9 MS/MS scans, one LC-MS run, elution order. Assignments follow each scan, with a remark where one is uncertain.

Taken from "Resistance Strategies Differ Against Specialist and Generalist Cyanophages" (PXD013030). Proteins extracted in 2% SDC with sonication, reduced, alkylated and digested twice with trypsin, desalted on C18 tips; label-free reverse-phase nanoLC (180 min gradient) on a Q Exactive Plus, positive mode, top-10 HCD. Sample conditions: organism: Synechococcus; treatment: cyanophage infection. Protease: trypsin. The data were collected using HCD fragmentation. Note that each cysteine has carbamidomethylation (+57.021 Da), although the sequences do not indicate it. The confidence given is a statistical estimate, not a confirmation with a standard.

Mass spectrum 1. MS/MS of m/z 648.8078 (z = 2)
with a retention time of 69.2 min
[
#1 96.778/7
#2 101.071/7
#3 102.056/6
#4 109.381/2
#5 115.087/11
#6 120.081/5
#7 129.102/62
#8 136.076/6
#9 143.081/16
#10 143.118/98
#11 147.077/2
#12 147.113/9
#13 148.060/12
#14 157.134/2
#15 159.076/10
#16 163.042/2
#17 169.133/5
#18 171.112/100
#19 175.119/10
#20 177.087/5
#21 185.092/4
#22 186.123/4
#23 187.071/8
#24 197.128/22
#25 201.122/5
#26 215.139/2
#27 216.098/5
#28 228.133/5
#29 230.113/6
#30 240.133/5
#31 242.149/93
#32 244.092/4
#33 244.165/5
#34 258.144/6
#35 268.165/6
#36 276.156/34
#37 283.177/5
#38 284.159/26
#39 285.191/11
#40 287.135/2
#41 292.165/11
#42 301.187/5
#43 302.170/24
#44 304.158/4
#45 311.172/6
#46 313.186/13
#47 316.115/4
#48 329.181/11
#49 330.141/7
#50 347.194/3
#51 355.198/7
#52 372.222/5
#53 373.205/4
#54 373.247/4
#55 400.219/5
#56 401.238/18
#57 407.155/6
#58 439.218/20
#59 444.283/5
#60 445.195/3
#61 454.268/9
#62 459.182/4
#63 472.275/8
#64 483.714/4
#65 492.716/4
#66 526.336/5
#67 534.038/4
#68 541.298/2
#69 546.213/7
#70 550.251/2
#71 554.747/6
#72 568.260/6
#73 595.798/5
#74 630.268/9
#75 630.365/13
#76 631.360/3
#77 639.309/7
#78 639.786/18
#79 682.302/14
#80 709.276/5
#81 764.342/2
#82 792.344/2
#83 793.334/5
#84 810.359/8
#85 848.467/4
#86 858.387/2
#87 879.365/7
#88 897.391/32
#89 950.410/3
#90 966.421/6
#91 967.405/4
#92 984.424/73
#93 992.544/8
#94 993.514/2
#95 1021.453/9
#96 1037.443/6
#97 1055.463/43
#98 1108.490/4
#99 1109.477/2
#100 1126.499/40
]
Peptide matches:
  GLAASSQNEYKE	99%
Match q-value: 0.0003
Measured neutral mass: 1295.601 Da
Peptide ends: one end was not made by the enzyme
Fragment ions:
- 171.112: b2
- 143.118: a2
- 242.149: b3
- 984.424: y8
- 1055.463: y9
- 1126.499: y10
- 276.156: y2
- 897.391: y7
- 439.218: y3
- 143.081: internal AA
- 682.302: y5
- 313.186: b4
- 148.060: y1
- 115.087: internal AA-CO
- 292.165: internal YK
- 285.191: a4
- 159.076: internal AS
- 1021.453: b10
- 810.359: y6
- 330.141: internal SQN
- 101.071: immonium Q
- 407.155: internal NEY
- 966.421: y8-H2O
- 258.144: y2-H2O
- 230.113: internal AAS
- 568.260: y4
- 136.076: immonium Y
- 554.747: y10-H2O^2
- 1037.443: y9-H2O
- 102.056: immonium E
- 400.219: b5
- 793.334: y6-NH3
- 372.222: a5
- 216.098: internal SQ
- 244.092: internal NE
- 1108.490: y10-H2O
- 492.716: y8^2
- 967.405: y8-NH3
- 483.714: y8-H2O^2
- 459.182: internal SQNE
- 550.251: y4-H2O
- 858.387: b9
- 1109.477: y10-NH3
- 792.344: y6-H2O

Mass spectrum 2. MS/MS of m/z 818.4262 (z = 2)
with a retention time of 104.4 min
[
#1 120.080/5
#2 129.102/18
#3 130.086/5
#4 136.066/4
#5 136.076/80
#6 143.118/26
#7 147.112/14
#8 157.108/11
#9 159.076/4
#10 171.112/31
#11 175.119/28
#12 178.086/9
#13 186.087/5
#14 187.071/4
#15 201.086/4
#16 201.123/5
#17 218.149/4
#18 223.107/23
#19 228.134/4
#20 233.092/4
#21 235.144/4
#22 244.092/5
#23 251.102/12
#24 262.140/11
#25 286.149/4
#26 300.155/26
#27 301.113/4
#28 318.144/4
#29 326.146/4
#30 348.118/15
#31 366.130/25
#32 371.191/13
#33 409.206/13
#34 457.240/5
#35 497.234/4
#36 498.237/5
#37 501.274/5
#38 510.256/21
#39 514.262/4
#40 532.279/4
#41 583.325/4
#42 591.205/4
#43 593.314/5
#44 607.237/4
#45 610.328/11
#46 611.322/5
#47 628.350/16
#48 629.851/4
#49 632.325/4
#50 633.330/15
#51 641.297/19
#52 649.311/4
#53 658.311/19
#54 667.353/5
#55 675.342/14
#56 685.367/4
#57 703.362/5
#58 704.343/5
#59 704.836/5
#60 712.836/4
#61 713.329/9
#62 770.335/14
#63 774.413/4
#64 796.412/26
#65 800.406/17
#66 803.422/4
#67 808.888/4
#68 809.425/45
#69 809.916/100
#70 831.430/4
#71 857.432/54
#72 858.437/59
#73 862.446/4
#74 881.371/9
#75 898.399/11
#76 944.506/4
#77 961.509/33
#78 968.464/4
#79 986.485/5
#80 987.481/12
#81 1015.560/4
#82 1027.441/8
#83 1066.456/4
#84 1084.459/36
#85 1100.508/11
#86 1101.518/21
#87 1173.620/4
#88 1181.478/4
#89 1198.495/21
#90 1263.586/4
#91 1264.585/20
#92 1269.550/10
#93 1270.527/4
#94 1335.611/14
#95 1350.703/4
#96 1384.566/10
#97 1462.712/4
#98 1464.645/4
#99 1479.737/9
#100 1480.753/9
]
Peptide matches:
  RETYAALGVPTGSASR	90%
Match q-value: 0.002
Measured neutral mass: 1634.838 Da
Peptide ends: one end was not made by the enzyme
Fragment ions:
- 809.916: precursor-NH3^2
- 136.076: immonium Y
- 809.425: precursor-H2O^2
- 961.509: b9
- 175.119: y1
- 658.311: y7-NH3
- 675.342: y7
- 157.108: y1-H2O
- 1480.753: y15 13C
- 1479.737: y15
- 667.353: y14-NH3^2
- 774.413: y8
- 1462.712: y15-NH3
- 1015.560: y11
- 831.430: y9
- 286.149: b2
- 1350.703: y14
- 944.506: y10
- 862.446: b8

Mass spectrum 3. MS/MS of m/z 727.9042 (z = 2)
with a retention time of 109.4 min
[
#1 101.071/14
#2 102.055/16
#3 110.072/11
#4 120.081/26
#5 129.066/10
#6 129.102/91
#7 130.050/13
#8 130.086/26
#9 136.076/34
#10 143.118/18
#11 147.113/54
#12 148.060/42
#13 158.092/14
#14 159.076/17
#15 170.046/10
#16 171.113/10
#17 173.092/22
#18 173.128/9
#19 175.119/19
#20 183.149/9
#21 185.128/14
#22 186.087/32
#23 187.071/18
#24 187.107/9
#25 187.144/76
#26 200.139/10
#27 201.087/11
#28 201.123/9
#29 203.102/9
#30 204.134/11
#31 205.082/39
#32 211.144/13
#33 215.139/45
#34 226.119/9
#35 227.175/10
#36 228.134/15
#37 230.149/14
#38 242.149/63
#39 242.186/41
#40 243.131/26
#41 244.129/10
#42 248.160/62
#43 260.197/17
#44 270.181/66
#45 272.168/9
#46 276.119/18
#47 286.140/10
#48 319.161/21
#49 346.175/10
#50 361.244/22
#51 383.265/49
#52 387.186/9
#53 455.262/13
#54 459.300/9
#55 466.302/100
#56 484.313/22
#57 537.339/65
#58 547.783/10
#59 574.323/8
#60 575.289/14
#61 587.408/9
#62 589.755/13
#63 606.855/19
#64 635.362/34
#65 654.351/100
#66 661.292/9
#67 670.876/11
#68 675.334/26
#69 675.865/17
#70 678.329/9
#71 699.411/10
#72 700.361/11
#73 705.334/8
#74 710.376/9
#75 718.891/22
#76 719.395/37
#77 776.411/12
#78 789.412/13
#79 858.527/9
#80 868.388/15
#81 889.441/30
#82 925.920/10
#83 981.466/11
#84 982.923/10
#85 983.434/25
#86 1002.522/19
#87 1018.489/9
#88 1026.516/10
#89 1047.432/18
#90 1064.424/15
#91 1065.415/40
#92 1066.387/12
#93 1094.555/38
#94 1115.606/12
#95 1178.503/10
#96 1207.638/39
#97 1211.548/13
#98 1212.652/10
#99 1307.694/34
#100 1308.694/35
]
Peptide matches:
  NAGPAADRDLLLTK	99%
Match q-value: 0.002
Measured neutral mass: 1453.794 Da
Peptide ends: one end was not made by the enzyme
Fragment ions:
- 129.102: y1-H2O
- 248.160: y2
- 147.113: y1
- 1207.638: b12
- 1094.555: b11
- 719.395: precursor-NH3^2
- 1308.694: b13
- 635.362: y12^2
- 186.087: b2
- 130.086: y1-NH3
- 361.244: y3
- 718.891: precursor-H2O^2
- 606.855: y11^2
- 868.388: b9
- 158.092: a2
- 230.149: y2-H2O
- 981.466: b10
- 670.876: y13^2
- 547.783: b11^2
- 587.408: y5
- 858.527: y7
- 226.119: internal AGP

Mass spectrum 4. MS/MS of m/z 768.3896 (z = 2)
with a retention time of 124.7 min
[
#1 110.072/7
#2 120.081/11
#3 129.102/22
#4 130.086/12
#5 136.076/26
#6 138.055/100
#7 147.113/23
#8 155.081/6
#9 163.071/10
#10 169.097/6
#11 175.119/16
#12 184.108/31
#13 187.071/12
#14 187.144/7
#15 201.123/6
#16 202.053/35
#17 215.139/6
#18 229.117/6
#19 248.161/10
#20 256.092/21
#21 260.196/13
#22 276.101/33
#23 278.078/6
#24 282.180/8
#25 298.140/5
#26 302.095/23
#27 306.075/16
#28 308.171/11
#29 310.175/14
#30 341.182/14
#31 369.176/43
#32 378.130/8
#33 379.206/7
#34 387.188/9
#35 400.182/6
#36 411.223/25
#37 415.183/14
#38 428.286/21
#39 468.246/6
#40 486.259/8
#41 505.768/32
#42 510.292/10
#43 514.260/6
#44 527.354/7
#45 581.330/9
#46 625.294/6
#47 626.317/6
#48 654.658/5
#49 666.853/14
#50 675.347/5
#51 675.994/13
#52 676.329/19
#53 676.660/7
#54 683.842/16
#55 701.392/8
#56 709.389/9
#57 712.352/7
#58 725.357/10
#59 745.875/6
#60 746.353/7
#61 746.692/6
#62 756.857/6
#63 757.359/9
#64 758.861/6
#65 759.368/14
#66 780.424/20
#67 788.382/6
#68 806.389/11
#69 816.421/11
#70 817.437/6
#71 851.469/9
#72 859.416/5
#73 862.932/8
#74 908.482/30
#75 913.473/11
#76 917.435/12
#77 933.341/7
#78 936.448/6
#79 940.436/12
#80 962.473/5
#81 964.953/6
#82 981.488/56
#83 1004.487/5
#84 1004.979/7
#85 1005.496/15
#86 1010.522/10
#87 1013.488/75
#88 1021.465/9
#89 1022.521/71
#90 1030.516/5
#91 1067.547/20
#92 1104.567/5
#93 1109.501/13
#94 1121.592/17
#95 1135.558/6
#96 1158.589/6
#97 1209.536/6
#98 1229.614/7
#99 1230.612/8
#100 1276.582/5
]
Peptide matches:
  ADS[Formyl]LVNGAAQAVYTK	80%
  something unlisted	20%
Measured neutral mass: 1534.765 Da
Fragment ions:
- 1022.521: y10
- 908.482: y9
- 136.076: immonium Y
- 411.223: y3
- 302.095: b3
- 147.113: y1
- 129.102: y1-H2O
- 780.424: y7
- 1121.592: y11
- 1005.496: y10-NH3
- 415.183: b4
- 130.086: y1-NH3
- 187.071: b2
- 510.292: y4
- 248.161: y2
- 851.469: y8
- 581.330: y5
- 387.188: a4
- 709.389: y6
- 1104.567: y11-NH3
- 675.347: y13^2

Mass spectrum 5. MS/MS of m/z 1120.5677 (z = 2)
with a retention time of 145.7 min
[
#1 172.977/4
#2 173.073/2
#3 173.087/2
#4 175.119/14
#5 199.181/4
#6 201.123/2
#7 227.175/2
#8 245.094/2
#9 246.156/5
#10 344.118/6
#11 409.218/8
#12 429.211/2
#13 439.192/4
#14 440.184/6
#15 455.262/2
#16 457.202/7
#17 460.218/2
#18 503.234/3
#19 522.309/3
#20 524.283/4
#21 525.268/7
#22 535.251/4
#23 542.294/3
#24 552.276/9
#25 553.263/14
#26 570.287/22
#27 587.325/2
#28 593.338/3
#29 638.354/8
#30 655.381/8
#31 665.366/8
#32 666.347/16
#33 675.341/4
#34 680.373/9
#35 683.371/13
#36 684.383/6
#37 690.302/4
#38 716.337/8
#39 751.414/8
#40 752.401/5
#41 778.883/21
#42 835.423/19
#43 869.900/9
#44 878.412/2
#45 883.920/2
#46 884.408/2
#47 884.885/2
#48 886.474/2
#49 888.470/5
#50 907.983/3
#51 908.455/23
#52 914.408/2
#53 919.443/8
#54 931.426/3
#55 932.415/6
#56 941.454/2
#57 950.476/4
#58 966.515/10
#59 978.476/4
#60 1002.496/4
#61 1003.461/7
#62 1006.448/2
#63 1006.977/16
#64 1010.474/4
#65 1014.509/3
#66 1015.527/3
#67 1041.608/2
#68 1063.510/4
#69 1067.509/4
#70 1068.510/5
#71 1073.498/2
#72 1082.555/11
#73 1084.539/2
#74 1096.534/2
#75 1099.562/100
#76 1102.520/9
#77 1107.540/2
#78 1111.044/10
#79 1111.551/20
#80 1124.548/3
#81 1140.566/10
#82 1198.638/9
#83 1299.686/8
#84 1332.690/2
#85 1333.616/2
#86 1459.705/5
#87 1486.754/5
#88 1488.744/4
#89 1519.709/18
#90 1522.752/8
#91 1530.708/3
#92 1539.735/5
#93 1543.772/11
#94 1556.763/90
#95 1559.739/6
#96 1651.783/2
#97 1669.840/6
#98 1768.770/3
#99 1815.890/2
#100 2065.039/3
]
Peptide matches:
  LIGGNDLPCTVPNHASALYAR at M+1	99%
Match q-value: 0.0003
Measured neutral mass: 2239.121 Da (M+1 peak)
Fragment ions:
- 1099.562: y10
- 1556.763: y14
- 570.287: b6
- 778.883: y14^2
- 1111.551: precursor-NH3^2
- 835.423: y15^2
- 666.347: b7-NH3
- 1006.977: y19^2
- 553.263: b6-NH3
- 175.119: y1
- 683.371: b7
- 1082.555: y10-NH3
- 1140.566: b11
- 1111.044: precursor-H2O^2
- 552.276: b6-H2O
- 680.373: y6
- 1198.638: y11
- 655.381: a7
- 1299.686: y12
- 751.414: y7
- 665.366: b7-H2O
- 409.218: y3
- 1669.840: y15
- 1559.739: b15
- 344.118: internal GGND
- 888.470: y8
- 1459.705: y13
- 246.156: y2
- 1539.735: y14-NH3
- 1488.744: b14
- 978.476: y18^2
- 1063.510: y20^2
- 199.181: a2
- 1002.496: y9
- 542.294: a6
- 593.338: y5
- 2065.039: b20
- 522.309: y4
- 201.123: internal TV
- 455.262: b5
- 941.454: y17-NH3^2
- 883.920: y16-H2O^2
- 227.175: b2

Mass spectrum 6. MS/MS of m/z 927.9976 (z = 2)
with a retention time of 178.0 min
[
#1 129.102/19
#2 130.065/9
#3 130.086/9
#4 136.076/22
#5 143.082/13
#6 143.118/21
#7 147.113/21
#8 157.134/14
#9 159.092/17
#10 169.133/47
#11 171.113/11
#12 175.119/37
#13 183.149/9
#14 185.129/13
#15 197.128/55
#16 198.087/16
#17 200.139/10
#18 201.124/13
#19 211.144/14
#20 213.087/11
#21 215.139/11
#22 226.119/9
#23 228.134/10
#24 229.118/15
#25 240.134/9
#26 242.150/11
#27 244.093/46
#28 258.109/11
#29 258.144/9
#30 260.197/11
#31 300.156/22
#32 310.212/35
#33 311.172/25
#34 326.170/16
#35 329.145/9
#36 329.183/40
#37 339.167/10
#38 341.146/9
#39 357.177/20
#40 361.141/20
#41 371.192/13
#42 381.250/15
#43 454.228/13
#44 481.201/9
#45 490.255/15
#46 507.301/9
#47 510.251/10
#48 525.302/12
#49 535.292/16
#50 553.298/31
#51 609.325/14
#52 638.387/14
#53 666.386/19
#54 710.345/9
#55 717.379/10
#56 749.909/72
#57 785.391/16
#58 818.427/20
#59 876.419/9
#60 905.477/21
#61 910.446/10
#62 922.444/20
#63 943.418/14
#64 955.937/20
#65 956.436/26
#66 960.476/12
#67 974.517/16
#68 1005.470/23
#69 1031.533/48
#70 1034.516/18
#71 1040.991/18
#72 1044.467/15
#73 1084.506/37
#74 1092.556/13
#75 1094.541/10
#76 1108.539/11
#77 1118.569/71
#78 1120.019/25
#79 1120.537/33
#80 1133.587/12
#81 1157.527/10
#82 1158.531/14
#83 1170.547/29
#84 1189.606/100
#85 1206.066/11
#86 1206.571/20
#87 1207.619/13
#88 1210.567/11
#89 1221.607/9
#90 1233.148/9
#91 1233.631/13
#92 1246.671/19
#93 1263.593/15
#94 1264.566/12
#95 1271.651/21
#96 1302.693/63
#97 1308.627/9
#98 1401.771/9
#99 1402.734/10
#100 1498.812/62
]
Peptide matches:
  LPDPSVLVEPAQVYAEK	90%
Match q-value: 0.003
Measured neutral mass: 1853.981 Da
Peptide ends: one end was not made by the enzyme
Fragment ions:
- 329.183: y3-H2O
- 136.076: immonium Y
- 905.477: y8
- 147.113: y1
- 129.102: y1-H2O
- 1246.671: b12
- 1034.516: y9
- 326.170: b3
- 609.325: b6
- 211.144: b2
- 1133.587: y10
- 510.251: b5
- 130.086: y1-NH3
- 258.144: y2-H2O
- 183.149: a2

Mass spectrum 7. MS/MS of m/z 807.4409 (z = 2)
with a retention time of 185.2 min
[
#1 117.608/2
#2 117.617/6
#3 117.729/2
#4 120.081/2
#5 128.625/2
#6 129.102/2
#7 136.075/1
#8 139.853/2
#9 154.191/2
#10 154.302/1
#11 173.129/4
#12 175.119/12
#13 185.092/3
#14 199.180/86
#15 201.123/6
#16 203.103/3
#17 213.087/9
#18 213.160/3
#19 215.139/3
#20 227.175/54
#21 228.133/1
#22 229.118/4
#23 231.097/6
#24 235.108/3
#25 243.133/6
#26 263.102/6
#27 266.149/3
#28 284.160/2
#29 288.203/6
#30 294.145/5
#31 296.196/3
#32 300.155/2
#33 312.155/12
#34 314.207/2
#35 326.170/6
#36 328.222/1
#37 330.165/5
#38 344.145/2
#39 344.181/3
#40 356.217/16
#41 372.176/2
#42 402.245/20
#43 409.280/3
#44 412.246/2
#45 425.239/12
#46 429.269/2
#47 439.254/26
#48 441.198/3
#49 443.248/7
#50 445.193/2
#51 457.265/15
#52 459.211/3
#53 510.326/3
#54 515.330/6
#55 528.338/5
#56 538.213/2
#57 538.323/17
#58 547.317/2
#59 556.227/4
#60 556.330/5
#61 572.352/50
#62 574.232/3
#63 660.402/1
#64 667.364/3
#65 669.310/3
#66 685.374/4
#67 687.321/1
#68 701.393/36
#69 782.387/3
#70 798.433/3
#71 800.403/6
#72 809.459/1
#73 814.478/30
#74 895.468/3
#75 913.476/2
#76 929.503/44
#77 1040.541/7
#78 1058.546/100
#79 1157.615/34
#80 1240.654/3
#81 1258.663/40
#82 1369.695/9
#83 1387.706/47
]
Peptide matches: unassigned
Measured neutral mass: 1612.867 Da

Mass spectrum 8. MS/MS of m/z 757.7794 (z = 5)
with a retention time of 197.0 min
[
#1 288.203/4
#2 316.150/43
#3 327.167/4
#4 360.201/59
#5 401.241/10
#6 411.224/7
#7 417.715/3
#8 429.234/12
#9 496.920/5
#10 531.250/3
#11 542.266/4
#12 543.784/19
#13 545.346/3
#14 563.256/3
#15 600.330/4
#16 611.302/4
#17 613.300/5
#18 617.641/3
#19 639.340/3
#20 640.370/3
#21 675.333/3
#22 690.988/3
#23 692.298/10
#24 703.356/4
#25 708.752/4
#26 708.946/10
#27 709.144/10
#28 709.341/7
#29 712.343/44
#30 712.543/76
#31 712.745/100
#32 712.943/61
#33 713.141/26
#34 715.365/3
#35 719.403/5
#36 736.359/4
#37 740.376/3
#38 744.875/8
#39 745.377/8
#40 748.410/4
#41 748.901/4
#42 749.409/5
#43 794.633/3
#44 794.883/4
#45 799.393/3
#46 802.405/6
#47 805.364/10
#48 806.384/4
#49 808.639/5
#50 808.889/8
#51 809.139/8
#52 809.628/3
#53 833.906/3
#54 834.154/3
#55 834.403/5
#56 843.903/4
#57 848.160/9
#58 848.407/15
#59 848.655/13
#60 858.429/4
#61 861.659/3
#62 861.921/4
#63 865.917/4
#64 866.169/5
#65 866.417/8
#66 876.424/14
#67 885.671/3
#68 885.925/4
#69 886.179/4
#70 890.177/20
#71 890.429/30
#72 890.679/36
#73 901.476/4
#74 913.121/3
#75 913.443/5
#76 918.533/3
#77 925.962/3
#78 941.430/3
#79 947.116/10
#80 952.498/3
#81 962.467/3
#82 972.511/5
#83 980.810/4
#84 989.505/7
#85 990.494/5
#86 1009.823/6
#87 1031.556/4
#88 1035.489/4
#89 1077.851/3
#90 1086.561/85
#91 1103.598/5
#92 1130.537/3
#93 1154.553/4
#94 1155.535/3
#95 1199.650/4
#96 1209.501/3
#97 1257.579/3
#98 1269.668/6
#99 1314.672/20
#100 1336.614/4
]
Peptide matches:
  LIPAGTGFSGFEEELQKEAGPHPDILSEDPAGYRR at M+1	90%
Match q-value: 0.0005
Measured neutral mass: 3783.861 Da (M+1 peak)
Fragment ions:
- 712.745: y33^5 13C2
- 712.543: y33^5 13C
- 712.943: y33^5 13C3
- 360.201: y6^2
- 712.343: y33^5
- 745.377: y13^2 13C
- 744.875: y13^2
- 1009.823: y27^3
- 496.920: y13^3
- 719.403: y6
- 980.810: y26^3
- 703.356: y19^3
- 736.359: y13-NH3^2
- 901.476: b10
- 1077.851: y29^3
- 617.641: y17^3
- 925.962: y17^2
- 1130.537: y31^3
- 417.715: y7^2

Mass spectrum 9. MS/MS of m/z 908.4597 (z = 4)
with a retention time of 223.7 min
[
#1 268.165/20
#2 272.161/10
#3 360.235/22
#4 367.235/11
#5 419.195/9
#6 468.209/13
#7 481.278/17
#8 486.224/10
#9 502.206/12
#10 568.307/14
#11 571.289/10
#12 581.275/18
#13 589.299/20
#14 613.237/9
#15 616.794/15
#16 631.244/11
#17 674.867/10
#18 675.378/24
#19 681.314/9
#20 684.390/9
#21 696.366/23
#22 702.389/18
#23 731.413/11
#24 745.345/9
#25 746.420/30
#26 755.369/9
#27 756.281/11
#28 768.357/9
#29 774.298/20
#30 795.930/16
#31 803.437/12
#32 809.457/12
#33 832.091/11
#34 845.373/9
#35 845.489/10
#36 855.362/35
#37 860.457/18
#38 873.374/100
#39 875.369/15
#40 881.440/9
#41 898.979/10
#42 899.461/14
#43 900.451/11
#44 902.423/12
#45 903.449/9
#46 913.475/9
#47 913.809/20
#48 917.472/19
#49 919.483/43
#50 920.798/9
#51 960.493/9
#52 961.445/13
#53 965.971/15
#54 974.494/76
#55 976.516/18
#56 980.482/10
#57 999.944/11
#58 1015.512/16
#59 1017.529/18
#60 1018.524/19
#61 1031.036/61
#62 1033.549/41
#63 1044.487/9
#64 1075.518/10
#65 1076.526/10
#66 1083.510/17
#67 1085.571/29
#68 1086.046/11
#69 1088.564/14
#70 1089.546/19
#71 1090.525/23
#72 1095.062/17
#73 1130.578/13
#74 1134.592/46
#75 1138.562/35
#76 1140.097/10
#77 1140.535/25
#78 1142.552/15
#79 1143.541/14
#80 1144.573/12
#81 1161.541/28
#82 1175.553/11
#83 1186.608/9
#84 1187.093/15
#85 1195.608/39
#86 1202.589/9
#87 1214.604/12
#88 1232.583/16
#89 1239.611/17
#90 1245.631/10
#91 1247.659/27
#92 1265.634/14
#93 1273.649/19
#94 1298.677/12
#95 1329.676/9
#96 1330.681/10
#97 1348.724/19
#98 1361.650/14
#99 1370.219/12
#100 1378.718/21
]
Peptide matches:
  ELEGGCQVPIGVNSQINNEELTLTGMVASLDGKR at M+2	99%
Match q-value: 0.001
Measured neutral mass: 3629.810 Da (M+2 peak)
Fragment ions:
- 873.374: b8
- 974.494: y18^2
- 1031.036: y19^2
- 1134.592: y11
- 919.483: y26^3
- 1033.549: y10
- 1195.608: y22^2
- 1138.562: y21^2
- 855.362: b8-H2O
- 746.420: y7
- 1247.659: y12
- 1140.535: b11
- 675.378: y6
- 360.235: y3
- 1378.718: y26^2
- 774.298: b7
- 268.165: internal PIG
- 1348.724: y13
- 1273.649: y24^2
- 917.472: y17^2
- 860.457: y16^2
- 976.516: y9
- 1095.062: y20^2
- 1083.510: b10
- 481.278: internal PIGVN
- 1239.611: b12
- 795.930: y15^2
- 965.971: y18-NH3^2
- 1187.093: y22-NH3^2
- 568.307: internal PIGVNS
- 468.209: b5-H2O
- 1370.219: y26-NH3^2
- 1086.046: y20-H2O^2
- 367.235: internal VPIG
- 731.413: y14^2
- 272.161: internal LTG
- 845.489: y8
- 674.867: y13^2
- 486.224: b5
- 1186.608: y22-H2O^2
- 903.449: precursor-H2O^4